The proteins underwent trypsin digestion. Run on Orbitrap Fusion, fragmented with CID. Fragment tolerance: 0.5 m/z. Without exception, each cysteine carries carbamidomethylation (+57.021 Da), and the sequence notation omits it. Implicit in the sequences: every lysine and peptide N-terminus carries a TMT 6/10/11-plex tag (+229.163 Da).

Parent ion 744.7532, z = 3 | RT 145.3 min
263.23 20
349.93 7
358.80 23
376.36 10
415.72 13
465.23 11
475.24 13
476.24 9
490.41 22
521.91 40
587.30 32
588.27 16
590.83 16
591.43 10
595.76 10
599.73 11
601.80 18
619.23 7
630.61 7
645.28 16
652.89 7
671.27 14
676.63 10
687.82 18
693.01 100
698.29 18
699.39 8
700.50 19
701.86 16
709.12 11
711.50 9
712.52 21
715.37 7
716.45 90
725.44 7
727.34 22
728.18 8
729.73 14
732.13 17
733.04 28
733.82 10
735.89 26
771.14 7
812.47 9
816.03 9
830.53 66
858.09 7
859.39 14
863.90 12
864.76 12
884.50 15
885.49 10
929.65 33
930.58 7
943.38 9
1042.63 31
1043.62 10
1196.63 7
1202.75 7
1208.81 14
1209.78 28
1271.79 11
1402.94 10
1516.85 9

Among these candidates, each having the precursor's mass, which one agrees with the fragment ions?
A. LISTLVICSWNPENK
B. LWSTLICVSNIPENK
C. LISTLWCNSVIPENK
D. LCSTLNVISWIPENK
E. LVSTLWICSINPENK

(E)
Matching b and y ions: 9 for A, 13 for B, 10 for C, 9 for D and 15 for E.

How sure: 99%
Peak assignments:
376.36 → y_1
490.41 → y_2
716.45 → y_4
358.80 → y_4++
830.53 → y_5
415.72 → y_5++
595.76 → y_8++
630.61 → b_4
929.65 → b_6
1042.63 → b_7
521.91 → b_7++
1202.75 → b_8
601.80 → b_8++
645.28 → b_9++
1402.94 → b_10
701.86 → b_10++
1516.85 → b_11
812.47 → y_5-H2O
725.44 → b_5-H2O
1271.79 → b_9-H2O
693.01 → b_10-H2O++
930.58 → b_6 isotope
1043.62 → b_7 isotope